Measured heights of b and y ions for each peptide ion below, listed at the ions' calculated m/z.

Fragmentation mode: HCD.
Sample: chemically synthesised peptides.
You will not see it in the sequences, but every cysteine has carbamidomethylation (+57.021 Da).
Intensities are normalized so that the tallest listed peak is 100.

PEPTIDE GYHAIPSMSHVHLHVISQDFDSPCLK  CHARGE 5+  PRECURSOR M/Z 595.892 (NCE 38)
147.113	75	y1
259.144	21	y4++
260.197	34	y2
358.151	14	b3
420.228	35	y3
429.188	13	b4
517.280	100	y4
523.258	33	b14+++
541.248	10	b10++
542.272	55	b5
556.281	12	b15+++
590.782	9	b11++
604.312	61	y5
659.311	30	b12++
715.854	33	b13++
719.339	73	y6
726.357	12	b7
784.383	29	b14++
833.917	16	b15++
890.459	25	b16++
1180.557	11	b11

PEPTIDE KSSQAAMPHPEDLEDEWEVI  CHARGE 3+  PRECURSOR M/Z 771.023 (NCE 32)
132.102	14	y1
216.134	4	b2
231.170	36	y2
303.166	2	b3
469.729	3	b9++
502.262	5	b5
573.299	10	b6
640.290	14	b12++
696.832	15	b13++
704.340	15	b7
761.354	18	b14++
801.392	2	b8
818.867	44	b15++
869.885	8	y14++
883.388	100	b16++
938.451	21	b9
976.428	28	b17++
1040.949	23	b18++

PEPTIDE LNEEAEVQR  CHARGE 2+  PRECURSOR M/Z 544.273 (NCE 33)
175.119	22	y1
228.134	61	b2
301.666	3	y5++
303.178	18	y2
357.177	16	b3
402.246	33	y3
486.219	3	b4
487.731	6	y8++
531.289	41	y4
557.257	2	b5
602.326	100	y5
731.368	56	y6
860.411	75	y7
974.454	25	y8

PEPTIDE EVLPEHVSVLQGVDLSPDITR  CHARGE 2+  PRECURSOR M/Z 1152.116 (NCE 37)
175.119	38	y1
229.118	46	b2
276.167	8	y2
342.202	6	b3
389.251	76	y3
504.278	5	y4
601.330	35	y5
688.362	29	y6
705.357	22	b6
801.446	100	y7
804.425	17	b7
891.457	11	b8
916.473	21	y8
1072.563	43	y10
1200.622	21	y11
1313.706	60	y12
1412.774	21	y13
1499.806	83	y14
1598.875	27	y15
1735.934	5	y16
1864.976	5	y17

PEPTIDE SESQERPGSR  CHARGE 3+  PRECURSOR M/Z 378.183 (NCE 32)
175.119	14	y1
217.082	14	b2
286.667	14	y5++
351.188	4	y6++
415.217	11	y7++
416.225	24	y4
458.733	100	y8++
523.255	16	y9++

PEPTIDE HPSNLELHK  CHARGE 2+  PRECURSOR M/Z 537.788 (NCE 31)
147.113	26	y1
235.119	100	b2
284.172	28	y2
396.206	4	b7++
397.256	15	y3
464.735	21	b8++
469.259	65	y8++
526.298	16	y4
639.382	5	y5
678.321	15	b6
753.425	15	y6
791.405	52	b7
840.457	43	y7
928.464	12	b8
937.510	70	y8

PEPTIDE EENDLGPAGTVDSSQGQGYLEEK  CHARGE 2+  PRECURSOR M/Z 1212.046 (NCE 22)
147.113	5	y1
276.155	20	y2
405.198	33	y3
488.162	6	b4
518.282	27	y4
601.246	40	b5
658.268	21	b6
738.367	35	y6
826.358	21	b8
883.416	49	y17++
911.926	100	y18++
923.447	36	y8
968.468	40	y19++
1025.982	19	y20++
1051.505	9	y9
1083.003	42	y21++
1083.495	47	b11
1138.537	26	y10
1198.522	27	b12
1225.570	49	y11
1340.596	52	y12
1439.665	11	y13
1500.645	9	b15
1540.713	8	y14
1597.734	27	y15
1765.824	28	y17
1822.845	26	y18

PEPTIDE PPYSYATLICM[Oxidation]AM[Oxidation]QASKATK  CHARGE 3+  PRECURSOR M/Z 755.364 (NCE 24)
147.113	79	y1
248.160	52	y2
319.198	45	y3
447.293	25	y4
476.250	46	y9++
534.325	34	y5
549.768	30	y10++
605.362	45	y6
608.271	30	b5
686.325	49	y12++
780.356	38	b7
793.391	44	y14++
880.456	47	y8
893.440	100	b8
910.441	37	y16++
951.493	85	y9
953.957	49	y17++
1006.524	100	b9
1008.965	41	b18++
1035.489	53	y18++
1084.015	59	y19++

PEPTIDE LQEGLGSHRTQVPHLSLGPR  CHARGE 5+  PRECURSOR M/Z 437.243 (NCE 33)
165.100	1	y3++
175.119	7	y1
221.642	1	y4++
242.150	14	b2
272.172	4	y2
321.700	1	y6++
329.193	24	y3
371.193	1	b3
390.230	8	y7++
402.231	3	y11+++
403.211	1	b11+++
428.214	6	b4
436.234	1	b12+++
438.756	19	y8++
442.277	31	y4
454.265	3	y12+++
488.290	2	y9++
499.951	10	y13+++
514.271	6	b14+++
528.962	11	y14+++
529.309	100	y5
547.969	49	y15+++
585.664	6	y16+++
604.313	3	b11++
604.671	17	y17+++
642.393	38	y6
647.685	1	y18+++
653.847	2	b12++
779.452	9	y7
821.450	4	y15++
876.505	14	y8

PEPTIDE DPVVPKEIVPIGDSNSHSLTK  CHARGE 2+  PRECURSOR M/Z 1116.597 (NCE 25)
312.155	32	b3
411.224	19	b4
448.277	4	y4
873.442	8	y8
878.498	9	b8
911.489	78	y17++
961.023	13	y18++
977.567	21	b9
988.469	3	y9
993.021	9	b19++
1010.557	6	y19++
1043.544	5	b20++
1045.491	6	y10
1059.084	100	y20++
1255.628	45	y12
1354.696	8	y13
1359.752	4	b13
1467.780	5	y14
1596.823	6	y15
1821.970	23	y17

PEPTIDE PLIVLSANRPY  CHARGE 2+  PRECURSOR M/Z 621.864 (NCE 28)
182.081	1	y1
211.144	100	b2
279.134	13	y2
324.228	74	b3
410.719	2	y7++
423.297	49	b4
435.235	4	y3
460.253	1	y8++
482.801	6	b9++
516.795	2	y9++
531.327	1	b10++
536.381	18	b5
549.278	11	y4
573.338	1	y10++
620.315	22	y5
623.413	5	b6
694.450	1	b7
707.347	77	y6
808.493	1	b8
820.431	75	y7
919.500	67	y8
964.594	7	b9
1032.584	51	y9
1145.668	7	y10

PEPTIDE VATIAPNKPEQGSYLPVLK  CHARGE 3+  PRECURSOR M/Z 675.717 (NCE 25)
147.113	5	y1
171.113	17	b2
260.197	9	y2
272.160	15	b3
385.245	5	b4
456.282	5	b5
456.318	5	y4
569.402	2	y5
615.840	3	y11++
679.888	4	y12++
732.465	2	y6
736.909	3	y13++
785.435	100	y14++
820.954	77	y15++
876.519	5	y8
877.496	18	y16++
883.478	7	b17++
928.020	23	y17++
963.538	8	y18++
1230.673	9	y11

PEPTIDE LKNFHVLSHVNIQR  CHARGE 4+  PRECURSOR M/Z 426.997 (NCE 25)
175.119	4	y1
208.634	1	y3++
242.186	4	b2
247.147	1	b6+++
265.656	1	y4++
303.178	7	y2
315.190	6	y5++
320.682	12	b5++
355.877	2	y9+++
359.538	7	b9+++
370.216	4	b6++
383.720	11	y6++
392.561	1	b10+++
401.563	13	y10+++
416.262	15	y3
426.758	7	b7++
430.575	8	b11+++
450.586	7	y11+++
468.270	3	b12+++
470.274	1	b8++
483.778	27	y8++
488.600	54	y12+++
530.305	59	y4
531.299	100	y13+++
533.312	31	y9++
538.804	27	b9++
588.338	1	b10++
601.841	14	y10++
629.373	15	y5
640.357	7	b5
645.359	3	b11++
675.375	5	y11++
732.397	8	y12++
739.425	2	b6
766.432	3	y6
852.509	1	b7
853.464	5	y7
939.541	2	b8
966.548	3	y8
1065.616	1	y9